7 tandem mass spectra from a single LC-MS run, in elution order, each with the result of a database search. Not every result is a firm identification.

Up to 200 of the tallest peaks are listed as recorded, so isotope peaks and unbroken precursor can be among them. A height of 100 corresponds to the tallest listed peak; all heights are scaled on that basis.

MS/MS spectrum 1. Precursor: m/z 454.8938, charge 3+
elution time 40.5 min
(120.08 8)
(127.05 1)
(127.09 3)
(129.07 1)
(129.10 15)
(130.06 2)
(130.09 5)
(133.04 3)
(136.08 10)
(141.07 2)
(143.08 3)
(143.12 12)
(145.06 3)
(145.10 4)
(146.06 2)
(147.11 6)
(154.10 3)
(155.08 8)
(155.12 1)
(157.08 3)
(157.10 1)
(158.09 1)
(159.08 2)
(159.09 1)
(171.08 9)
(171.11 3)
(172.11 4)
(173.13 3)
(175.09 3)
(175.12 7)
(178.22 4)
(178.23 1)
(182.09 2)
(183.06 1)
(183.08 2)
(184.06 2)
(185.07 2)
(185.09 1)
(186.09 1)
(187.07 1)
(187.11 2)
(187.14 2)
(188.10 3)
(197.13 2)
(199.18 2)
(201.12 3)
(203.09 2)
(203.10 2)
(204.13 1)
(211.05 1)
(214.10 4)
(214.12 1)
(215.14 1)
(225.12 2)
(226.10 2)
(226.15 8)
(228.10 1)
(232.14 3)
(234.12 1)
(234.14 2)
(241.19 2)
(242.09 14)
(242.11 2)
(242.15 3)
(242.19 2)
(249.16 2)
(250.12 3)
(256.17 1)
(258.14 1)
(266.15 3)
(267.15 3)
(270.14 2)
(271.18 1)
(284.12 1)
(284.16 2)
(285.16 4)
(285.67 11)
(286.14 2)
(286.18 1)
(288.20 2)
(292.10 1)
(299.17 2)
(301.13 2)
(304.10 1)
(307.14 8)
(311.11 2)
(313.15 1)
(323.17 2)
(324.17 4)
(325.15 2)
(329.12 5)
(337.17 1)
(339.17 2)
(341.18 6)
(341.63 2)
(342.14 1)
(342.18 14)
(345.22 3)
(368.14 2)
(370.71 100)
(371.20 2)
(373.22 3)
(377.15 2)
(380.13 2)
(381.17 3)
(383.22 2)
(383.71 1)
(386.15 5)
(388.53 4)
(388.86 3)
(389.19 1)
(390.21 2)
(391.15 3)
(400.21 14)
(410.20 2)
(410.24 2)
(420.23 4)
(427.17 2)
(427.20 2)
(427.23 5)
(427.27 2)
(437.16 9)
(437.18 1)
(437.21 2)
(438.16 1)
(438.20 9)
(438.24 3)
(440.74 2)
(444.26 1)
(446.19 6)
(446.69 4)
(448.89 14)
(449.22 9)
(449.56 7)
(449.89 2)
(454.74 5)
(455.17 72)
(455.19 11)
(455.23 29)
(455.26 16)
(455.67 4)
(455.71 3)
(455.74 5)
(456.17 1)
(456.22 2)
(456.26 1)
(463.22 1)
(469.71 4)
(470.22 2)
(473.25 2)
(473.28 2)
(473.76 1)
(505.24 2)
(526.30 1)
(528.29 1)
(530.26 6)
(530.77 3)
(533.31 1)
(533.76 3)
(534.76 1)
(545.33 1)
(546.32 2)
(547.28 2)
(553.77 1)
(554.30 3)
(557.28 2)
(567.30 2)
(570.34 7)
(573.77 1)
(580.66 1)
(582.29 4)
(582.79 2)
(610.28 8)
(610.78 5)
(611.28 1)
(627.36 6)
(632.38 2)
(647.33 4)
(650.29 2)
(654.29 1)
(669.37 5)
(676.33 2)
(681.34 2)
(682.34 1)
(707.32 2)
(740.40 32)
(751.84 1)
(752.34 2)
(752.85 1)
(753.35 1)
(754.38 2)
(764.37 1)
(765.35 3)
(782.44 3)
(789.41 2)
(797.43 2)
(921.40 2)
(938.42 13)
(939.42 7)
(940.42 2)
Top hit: QAPKPC[Carbamidomethyl]NFIC[Carbamidomethyl]K (very likely, 90%)
Formula: C59H95N17O16S2
Calculated mass: 1361.6584 Da
Matched intensity: 16%
Protein: Fibrillin-1 (FBN1, P35555)
Residues: 2450-2460
Measured neutral mass: 1361.660 Da
Marked peaks: {"120.08": "immonium F", "129.10": "y1-H2O", "130.09": "y1-NH3", "133.04": "immonium C(cam)", "147.11": "y1", "172.11": "a2", "182.09": "b2-H2O", "183.08": "b2-NH3", "307.14": "y2", "388.53": "y9³⁺", "388.86": "y9³⁺ 13C", "389.19": "y9³⁺ 13C2", "420.23": "y3", "448.89": "precursor-H2O³⁺", "449.22": "precursor-H2O³⁺ 13C", "449.56": "precursor-H2O³⁺ 13C2", "449.89": "precursor-H2O³⁺ 13C3", "463.22": "b8-H2O²⁺", "469.71": "y7²⁺", "470.22": "y7²⁺ 13C", "533.76": "y8²⁺", "567.30": "y4", "573.77": "y9-NH3²⁺", "582.29": "y9²⁺", "582.79": "y9²⁺ 13C", "681.34": "y5", "682.34": "y5 13C", "921.40": "y7-NH3", "938.42": "y7", "939.42": "y7 13C", "940.42": "y7 13C2"}

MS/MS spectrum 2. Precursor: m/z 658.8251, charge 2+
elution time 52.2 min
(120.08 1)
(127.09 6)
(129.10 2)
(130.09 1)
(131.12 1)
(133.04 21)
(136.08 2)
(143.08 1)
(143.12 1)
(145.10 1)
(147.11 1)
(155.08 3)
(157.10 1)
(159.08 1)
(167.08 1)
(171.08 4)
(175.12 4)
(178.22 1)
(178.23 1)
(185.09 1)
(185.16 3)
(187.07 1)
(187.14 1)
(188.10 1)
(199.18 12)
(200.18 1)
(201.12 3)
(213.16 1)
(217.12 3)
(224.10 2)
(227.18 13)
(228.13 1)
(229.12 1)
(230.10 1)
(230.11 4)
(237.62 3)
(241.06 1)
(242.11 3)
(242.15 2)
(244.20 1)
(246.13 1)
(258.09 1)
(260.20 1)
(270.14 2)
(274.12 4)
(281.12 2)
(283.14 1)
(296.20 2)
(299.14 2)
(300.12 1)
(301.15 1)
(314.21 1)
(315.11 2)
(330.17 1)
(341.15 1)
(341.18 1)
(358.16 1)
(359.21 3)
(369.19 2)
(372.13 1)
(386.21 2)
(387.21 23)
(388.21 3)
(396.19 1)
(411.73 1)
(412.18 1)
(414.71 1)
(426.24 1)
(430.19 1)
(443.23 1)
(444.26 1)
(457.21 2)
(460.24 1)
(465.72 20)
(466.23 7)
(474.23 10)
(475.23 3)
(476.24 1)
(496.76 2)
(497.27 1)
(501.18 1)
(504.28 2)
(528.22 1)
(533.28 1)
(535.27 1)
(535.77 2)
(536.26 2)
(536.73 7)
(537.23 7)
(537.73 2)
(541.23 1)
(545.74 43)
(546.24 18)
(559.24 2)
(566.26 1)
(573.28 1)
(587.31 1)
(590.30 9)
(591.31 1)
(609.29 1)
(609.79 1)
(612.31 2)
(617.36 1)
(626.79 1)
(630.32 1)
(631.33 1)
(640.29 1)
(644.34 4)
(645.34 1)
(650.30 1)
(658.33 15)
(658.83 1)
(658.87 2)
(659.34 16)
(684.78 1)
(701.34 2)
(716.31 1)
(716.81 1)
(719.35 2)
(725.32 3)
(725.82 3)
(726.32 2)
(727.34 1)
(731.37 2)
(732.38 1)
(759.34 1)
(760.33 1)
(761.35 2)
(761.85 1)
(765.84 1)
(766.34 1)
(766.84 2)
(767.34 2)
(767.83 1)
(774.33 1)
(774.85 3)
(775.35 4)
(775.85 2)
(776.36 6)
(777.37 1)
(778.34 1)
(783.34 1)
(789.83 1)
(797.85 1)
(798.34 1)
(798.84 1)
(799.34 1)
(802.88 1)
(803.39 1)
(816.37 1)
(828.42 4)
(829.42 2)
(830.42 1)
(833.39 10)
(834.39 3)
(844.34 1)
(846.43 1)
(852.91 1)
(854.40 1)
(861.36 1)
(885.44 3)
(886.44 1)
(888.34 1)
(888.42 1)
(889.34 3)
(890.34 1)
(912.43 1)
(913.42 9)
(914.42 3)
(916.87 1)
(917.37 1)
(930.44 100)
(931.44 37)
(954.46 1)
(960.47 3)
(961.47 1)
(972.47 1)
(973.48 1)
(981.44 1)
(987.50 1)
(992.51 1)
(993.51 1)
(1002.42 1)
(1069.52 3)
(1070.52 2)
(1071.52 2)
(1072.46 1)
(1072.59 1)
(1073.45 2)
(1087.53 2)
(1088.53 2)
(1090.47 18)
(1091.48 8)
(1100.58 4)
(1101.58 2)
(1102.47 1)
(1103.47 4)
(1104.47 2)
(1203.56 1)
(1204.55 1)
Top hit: ILC[Carbamidomethyl]PGGEGFRPN (near certain, 99%)
Formula: C57H89N17O17S
Calculated mass: 1315.6343 Da
Matched intensity: 64%
Protein: Fibrillin-1 (FBN1, P35555)
Residues: 1587-1598
Measured neutral mass: 1315.636 Da
Marked peaks: {"120.08": "immonium F", "127.09": "int PG-CO", "133.04": "immonium C(cam)", "155.08": "int PG", "159.08": "int GE-CO", "187.07": "int GE", "199.18": "a2", "200.18": "a2 13C", "227.18": "b2", "230.10": "int C[Carbamidomethyl]P-CO", "230.11": "y2", "246.13": "int LC[Carbamidomethyl]-CO", "258.09": "int C[Carbamidomethyl]P", "274.12": "int LC[Carbamidomethyl]", "315.11": "int C[Carbamidomethyl]PG", "341.15": "int PGGE", "359.21": "a3", "369.19": "b3-H2O", "372.13": "int C[Carbamidomethyl]PGG", "386.21": "y3", "387.21": "b3", "388.21": "b3 13C", "457.21": "y9-NH3²⁺", "465.72": "y9²⁺", "466.23": "y9²⁺ 13C", "533.28": "y4", "535.27": "b10-H2O²⁺", "535.77": "b10-H2O²⁺ 13C", "536.26": "b10-H2O²⁺ 13C2", "536.73": "y10-H2O²⁺", "537.23": "y10-NH3²⁺", "537.73": "y10-NH3²⁺ 13C", "545.74": "y10²⁺", "546.24": "y10²⁺ 13C", "573.28": "y5-NH3", "590.30": "y5", "591.31": "y5 13C", "658.83": "precursor²⁺", "701.34": "y6-H2O", "719.35": "y6", "727.34": "b7", "759.34": "y7-NH3", "776.36": "y7", "777.37": "y7 13C", "833.39": "y8", "834.39": "y8 13C", "912.43": "y9-H2O", "913.42": "b9-H2O", "914.42": "b9-H2O 13C", "930.44": "y9", "931.44": "y9 13C", "1069.52": "b10-H2O", "1070.52": "b10-H2O 13C", "1072.46": "y10-H2O", "1073.45": "y10-NH3", "1087.53": "b10", "1088.53": "b10 13C", "1090.47": "y10", "1091.48": "y10 13C", "1203.56": "y11", "1204.55": "y11 13C"}

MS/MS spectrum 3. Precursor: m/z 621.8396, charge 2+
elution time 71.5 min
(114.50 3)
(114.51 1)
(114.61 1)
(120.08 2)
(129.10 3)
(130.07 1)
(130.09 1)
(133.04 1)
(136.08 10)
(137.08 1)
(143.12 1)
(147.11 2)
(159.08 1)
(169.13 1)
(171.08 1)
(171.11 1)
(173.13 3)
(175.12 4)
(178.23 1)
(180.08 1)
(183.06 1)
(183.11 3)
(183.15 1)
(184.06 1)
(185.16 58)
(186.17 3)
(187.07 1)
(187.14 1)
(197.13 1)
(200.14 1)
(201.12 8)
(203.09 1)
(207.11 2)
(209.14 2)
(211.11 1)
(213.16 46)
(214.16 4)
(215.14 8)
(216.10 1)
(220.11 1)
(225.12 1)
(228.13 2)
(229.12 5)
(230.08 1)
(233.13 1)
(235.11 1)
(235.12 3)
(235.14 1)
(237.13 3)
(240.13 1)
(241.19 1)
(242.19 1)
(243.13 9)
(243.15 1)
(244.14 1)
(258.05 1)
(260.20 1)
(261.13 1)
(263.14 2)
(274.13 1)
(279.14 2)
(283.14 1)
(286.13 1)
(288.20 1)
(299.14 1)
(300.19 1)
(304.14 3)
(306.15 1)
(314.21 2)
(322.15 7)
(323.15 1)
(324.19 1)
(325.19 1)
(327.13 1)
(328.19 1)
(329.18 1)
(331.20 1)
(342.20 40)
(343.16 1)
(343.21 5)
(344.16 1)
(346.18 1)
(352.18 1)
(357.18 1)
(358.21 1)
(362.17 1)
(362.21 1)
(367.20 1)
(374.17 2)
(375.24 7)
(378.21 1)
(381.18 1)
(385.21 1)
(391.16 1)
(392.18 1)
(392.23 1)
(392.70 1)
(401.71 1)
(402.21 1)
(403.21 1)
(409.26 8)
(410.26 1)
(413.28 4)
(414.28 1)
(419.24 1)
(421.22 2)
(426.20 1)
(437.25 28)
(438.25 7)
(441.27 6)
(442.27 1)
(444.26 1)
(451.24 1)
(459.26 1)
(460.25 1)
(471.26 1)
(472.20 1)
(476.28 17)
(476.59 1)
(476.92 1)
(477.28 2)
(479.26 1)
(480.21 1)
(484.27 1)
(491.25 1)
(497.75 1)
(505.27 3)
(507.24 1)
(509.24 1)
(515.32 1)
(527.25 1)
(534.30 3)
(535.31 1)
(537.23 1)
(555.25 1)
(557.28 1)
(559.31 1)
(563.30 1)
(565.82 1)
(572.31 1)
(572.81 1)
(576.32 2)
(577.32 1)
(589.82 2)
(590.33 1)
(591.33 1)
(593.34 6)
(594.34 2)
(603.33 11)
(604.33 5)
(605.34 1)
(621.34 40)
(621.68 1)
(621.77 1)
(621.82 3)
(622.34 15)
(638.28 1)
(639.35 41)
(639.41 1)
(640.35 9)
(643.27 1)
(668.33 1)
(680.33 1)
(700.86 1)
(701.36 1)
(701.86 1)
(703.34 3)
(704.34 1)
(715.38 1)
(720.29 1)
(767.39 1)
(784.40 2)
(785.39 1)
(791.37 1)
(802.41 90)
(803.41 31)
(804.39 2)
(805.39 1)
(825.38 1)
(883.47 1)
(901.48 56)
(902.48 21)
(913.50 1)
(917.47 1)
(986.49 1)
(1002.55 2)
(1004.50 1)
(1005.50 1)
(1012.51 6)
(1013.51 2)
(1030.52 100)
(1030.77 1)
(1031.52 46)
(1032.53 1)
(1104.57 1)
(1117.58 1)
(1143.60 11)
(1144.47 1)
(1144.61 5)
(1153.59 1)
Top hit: VLEVYYTSLR (near certain, 99%)
Formula: C58H91N13O17
Calculated mass: 1241.6656 Da
Matched intensity: 73%
Protein: C-X-C motif chemokine 13 (CXCL13, O43927)
Residues: 23-32
Measured neutral mass: 1241.665 Da
Marked peaks: {"136.08": "immonium Y", "137.08": "immonium Y 13C", "173.13": "int SL-CO", "175.12": "y1", "183.11": "int SL-H2O", "185.16": "a2", "186.17": "a2 13C", "201.12": "int SL", "211.11": "int EV-H2O", "213.16": "b2", "214.16": "b2 13C", "215.14": "int LE-CO", "225.12": "int LE-H2O", "229.12": "int EV", "235.14": "int VY-CO", "243.13": "int LE", "244.14": "int LE 13C", "263.14": "int VY", "288.20": "y2", "299.14": "int YY-CO", "314.21": "a3", "324.19": "b3-H2O", "327.13": "int YY", "342.20": "b3", "343.21": "b3 13C", "358.21": "y3-NH3", "374.17": "int EVY-H2O", "375.24": "y3", "392.18": "int EVY", "392.70": "y6-H2O²⁺", "401.71": "y6²⁺", "402.21": "y6²⁺ 13C", "413.28": "a4", "414.28": "a4 13C", "426.20": "int VYY", "441.27": "b4", "442.27": "b4 13C", "451.24": "y7²⁺", "459.26": "y4-NH3", "476.28": "y4", "477.28": "y4 13C", "505.27": "int LEVY", "527.25": "int VYYT", "555.25": "int EVYY", "563.30": "y9-H2O²⁺", "572.31": "y9²⁺", "572.81": "y9²⁺ 13C", "639.35": "y5", "640.35": "y5 13C", "767.39": "b6", "784.40": "y6-H2O", "785.39": "y6-NH3", "802.41": "y6", "803.41": "y6 13C", "883.47": "y7-H2O", "901.48": "y7", "902.48": "y7 13C", "1012.51": "y8-H2O", "1013.51": "y8-H2O 13C", "1030.52": "y8", "1031.52": "y8 13C", "1032.53": "y8 13C2", "1143.60": "y9", "1144.61": "y9 13C"}

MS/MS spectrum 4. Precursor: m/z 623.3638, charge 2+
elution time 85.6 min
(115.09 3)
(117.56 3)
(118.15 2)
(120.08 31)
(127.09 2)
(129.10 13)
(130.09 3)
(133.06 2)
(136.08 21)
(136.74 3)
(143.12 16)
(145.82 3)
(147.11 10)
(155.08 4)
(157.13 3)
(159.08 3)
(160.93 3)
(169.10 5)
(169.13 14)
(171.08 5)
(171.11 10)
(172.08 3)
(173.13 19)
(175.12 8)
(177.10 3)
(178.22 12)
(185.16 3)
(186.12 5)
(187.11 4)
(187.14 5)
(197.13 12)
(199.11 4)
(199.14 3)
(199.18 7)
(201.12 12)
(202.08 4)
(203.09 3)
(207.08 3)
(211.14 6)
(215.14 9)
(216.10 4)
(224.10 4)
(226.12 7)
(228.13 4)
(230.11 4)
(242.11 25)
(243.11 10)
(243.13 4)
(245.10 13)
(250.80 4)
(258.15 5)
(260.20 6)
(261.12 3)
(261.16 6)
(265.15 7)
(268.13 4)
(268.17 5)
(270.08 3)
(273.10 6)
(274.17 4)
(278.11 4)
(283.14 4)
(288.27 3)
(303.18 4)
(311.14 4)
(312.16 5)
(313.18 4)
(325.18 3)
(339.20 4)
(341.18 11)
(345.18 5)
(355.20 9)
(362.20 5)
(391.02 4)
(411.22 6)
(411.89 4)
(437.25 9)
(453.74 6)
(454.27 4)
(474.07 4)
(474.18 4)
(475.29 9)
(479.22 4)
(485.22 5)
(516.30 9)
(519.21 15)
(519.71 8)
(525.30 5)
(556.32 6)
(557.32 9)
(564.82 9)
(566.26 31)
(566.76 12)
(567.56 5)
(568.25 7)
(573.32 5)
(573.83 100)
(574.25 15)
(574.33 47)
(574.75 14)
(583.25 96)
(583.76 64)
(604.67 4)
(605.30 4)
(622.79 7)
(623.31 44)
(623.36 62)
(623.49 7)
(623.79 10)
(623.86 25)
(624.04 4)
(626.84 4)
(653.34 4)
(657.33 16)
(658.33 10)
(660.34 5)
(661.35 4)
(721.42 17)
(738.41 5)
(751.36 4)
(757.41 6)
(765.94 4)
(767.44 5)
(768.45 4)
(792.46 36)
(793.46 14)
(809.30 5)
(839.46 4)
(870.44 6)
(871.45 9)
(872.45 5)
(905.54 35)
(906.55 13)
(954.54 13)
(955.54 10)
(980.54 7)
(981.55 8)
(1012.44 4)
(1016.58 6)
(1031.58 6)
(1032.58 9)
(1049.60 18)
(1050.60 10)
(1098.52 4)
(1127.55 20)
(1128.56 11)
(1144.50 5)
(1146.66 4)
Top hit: none found
Measured neutral mass: 1244.713 Da

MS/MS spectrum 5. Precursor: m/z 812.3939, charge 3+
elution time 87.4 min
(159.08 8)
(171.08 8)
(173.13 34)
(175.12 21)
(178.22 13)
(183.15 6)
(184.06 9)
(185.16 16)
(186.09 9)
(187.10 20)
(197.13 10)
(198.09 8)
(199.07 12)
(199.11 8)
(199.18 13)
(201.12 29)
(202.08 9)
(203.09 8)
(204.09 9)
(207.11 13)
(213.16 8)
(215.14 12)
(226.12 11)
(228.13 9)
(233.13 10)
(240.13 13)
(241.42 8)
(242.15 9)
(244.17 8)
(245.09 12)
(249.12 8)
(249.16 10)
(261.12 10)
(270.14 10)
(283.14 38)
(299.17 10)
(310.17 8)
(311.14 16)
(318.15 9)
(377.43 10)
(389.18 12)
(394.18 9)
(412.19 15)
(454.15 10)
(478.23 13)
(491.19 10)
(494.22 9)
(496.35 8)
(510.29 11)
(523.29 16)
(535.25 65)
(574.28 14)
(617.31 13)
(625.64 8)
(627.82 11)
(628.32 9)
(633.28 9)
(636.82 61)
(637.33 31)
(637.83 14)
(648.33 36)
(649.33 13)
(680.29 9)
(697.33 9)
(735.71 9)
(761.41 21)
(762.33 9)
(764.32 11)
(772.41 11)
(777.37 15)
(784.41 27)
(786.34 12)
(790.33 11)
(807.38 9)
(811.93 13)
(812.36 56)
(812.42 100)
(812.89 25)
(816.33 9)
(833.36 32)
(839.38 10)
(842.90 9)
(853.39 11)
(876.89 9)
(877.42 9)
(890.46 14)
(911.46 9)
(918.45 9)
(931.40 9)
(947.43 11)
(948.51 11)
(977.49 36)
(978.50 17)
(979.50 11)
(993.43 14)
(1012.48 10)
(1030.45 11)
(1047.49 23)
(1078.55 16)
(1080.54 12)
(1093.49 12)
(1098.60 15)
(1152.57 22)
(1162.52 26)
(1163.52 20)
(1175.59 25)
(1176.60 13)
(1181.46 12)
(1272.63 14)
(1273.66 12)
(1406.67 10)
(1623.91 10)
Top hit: FYTFLKN[Deamidated]SC[Carbamidomethyl]PPTSELLGTSDR with an M+1 precursor (very likely, 90%)
Formula: C108H164N26O36S
Calculated mass: 2433.1522 Da
Matched intensity: 33%
Protein: Glutathione peroxidase 3 (GPX3, P22352)
Residues: 148-168
Measured neutral mass: 2434.160 Da (M+1 peak)
Marked peaks: {"175.12": "y1", "283.14": "a2", "311.14": "b2", "394.18": "b3-H2O", "412.19": "b3", "478.23": "y4", "491.19": "int KN[Deamidated]SC[Carbamidomethyl]", "535.25": "y5", "627.82": "y12-H2O²⁺", "628.32": "y12-H2O²⁺ 13C", "636.82": "y12²⁺", "637.33": "y12²⁺ 13C", "637.83": "y12²⁺ 13C2", "648.33": "y6", "649.33": "y6 13C", "761.41": "y7", "890.46": "y8", "977.49": "y9", "978.50": "y9 13C", "979.50": "y9 13C2", "1078.55": "y10", "1162.52": "b9", "1163.52": "b9 13C", "1175.59": "y11", "1176.60": "y11 13C", "1272.63": "y12"}

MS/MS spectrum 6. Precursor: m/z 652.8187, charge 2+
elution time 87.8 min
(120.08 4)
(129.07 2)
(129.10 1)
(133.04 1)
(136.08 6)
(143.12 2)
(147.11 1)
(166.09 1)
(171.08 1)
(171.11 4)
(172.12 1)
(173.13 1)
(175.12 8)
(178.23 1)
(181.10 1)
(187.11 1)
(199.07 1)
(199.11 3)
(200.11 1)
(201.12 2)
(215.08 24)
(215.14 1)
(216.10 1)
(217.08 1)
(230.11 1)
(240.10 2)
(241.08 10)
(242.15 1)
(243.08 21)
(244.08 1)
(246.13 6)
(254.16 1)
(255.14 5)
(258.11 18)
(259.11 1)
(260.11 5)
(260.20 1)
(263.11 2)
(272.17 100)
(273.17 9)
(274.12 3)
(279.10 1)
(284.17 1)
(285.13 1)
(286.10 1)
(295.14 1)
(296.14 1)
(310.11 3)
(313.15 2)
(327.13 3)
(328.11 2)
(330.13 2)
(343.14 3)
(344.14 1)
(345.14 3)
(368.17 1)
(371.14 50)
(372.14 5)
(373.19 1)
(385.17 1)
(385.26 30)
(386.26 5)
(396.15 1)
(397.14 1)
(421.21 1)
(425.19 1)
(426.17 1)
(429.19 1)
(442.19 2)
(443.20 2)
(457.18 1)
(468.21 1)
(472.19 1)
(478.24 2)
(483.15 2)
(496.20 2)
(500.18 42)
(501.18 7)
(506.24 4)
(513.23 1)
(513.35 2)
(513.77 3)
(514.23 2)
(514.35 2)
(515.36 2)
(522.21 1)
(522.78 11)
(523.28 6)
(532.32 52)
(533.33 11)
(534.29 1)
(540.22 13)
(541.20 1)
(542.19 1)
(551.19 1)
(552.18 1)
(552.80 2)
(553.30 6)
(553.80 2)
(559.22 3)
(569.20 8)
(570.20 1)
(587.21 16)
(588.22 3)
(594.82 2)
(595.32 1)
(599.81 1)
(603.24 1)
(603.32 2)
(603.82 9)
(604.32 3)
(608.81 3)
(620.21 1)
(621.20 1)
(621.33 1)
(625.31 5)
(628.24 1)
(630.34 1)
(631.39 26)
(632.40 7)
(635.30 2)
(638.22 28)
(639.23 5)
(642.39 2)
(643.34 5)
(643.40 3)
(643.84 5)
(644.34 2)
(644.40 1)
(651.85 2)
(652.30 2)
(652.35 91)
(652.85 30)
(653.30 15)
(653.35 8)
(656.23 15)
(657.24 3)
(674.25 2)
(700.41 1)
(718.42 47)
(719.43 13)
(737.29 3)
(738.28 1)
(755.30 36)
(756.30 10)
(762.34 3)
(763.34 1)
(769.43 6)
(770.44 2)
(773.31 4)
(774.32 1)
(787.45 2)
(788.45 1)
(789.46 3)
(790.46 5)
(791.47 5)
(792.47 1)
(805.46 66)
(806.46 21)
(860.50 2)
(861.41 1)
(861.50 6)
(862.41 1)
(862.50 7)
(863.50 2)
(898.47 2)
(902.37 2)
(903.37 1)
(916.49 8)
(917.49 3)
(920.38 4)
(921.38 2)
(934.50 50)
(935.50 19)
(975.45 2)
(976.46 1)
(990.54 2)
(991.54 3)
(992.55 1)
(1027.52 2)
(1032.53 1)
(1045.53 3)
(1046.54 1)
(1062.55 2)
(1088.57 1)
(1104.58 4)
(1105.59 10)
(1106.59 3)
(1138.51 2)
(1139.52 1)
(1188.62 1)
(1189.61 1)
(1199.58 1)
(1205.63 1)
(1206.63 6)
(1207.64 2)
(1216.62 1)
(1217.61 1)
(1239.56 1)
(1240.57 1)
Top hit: C[Pyro-carbamidomethyl]VQESSVFIPR (likely, 75%)
Measured neutral mass: 1303.623 Da
Marked peaks: {"120.08": "immonium F", "175.12": "y1", "187.11": "int SV", "199.07": "int ES-H2O", "215.08": "a2", "217.08": "int ES", "230.11": "int QE-CO", "240.10": "int QE-H2O", "243.08": "b2", "244.08": "b2 13C", "254.16": "y2-H2O", "255.14": "y2-NH3", "258.11": "int QE", "259.11": "int QE 13C", "272.17": "y2", "273.17": "y2 13C", "327.13": "int QES-H2O", "343.14": "a3", "344.14": "a3 13C", "345.14": "int QES", "371.14": "b3", "372.14": "b3 13C", "385.26": "y3", "386.26": "y3 13C", "421.21": "int SSVF", "472.19": "a4", "483.15": "b4-NH3", "500.18": "b4", "501.18": "b4 13C", "522.78": "y9-H2O²⁺", "523.28": "y9-H2O²⁺ 13C", "532.32": "y4", "533.33": "y4 13C", "559.22": "a5", "569.20": "b5-H2O", "587.21": "b5", "588.22": "b5 13C", "631.39": "y5", "632.40": "y5 13C", "656.23": "b6-H2O", "657.24": "b6-H2O 13C", "674.25": "b6", "700.41": "y6-H2O", "718.42": "y6", "719.43": "y6 13C", "755.30": "b7-H2O", "756.30": "b7-H2O 13C", "773.31": "b7", "774.32": "b7 13C", "787.45": "y7-H2O", "788.45": "y7-H2O 13C", "805.46": "y7", "806.46": "y7 13C", "902.37": "b8-H2O", "916.49": "y8-H2O", "917.49": "y8-H2O 13C", "920.38": "b8", "921.38": "b8 13C", "934.50": "y8", "935.50": "y8 13C", "1045.53": "y9-NH3", "1046.54": "y9-NH3 13C", "1062.55": "y9"}

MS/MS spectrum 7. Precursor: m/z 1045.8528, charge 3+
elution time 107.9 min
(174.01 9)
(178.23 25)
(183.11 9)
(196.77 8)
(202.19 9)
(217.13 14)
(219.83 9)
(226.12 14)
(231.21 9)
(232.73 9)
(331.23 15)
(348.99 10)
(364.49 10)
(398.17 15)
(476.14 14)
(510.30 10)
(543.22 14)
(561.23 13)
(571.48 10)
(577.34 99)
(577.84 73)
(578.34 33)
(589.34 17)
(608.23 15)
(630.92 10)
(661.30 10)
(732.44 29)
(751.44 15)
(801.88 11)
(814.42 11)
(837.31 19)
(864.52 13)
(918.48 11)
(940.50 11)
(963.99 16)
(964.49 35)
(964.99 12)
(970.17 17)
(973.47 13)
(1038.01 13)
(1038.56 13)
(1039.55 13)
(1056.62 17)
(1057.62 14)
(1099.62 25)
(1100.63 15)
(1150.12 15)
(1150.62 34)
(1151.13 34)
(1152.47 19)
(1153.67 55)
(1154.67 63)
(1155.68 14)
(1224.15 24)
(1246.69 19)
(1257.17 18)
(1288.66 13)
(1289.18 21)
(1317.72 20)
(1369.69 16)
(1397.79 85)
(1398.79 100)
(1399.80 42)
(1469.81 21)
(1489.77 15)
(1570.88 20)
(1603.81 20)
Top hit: N[Deamidated]GGPAYEM[Oxidation]PAFTAELTAPFPPVGAPVKFNK (very likely, 85%)
Formula: C146H215N33O42S
Calculated mass: 3134.5423 Da
Matched intensity: 55%
Protein: Collagen alpha-1(VIII) chain (COL8A1, P27658)
Residues: 608-637
Measured neutral mass: 3134.537 Da
Marked peaks: {"226.12": "int GPA", "398.17": "b5", "543.22": "b6-H2O", "561.23": "b6", "577.34": "y11²⁺", "577.84": "y11²⁺ 13C", "578.34": "y11²⁺ 13C2", "732.44": "y6", "837.31": "b8", "1056.62": "y10", "1057.62": "y10 13C", "1150.12": "y22²⁺", "1150.62": "y22²⁺ 13C", "1151.13": "y22²⁺ 13C2", "1152.47": "b11", "1153.67": "y11", "1154.67": "y11 13C", "1155.68": "y11 13C2", "1369.69": "y25²⁺", "1397.79": "y13", "1398.79": "y13 13C", "1399.80": "y13 13C2"}

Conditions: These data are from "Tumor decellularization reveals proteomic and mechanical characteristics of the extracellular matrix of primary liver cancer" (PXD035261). The sample comes from Homo sapiens. Protein digestion was performed with trypsin. Instrument: Orbitrap Fusion Lumos; fragmentation: HCD.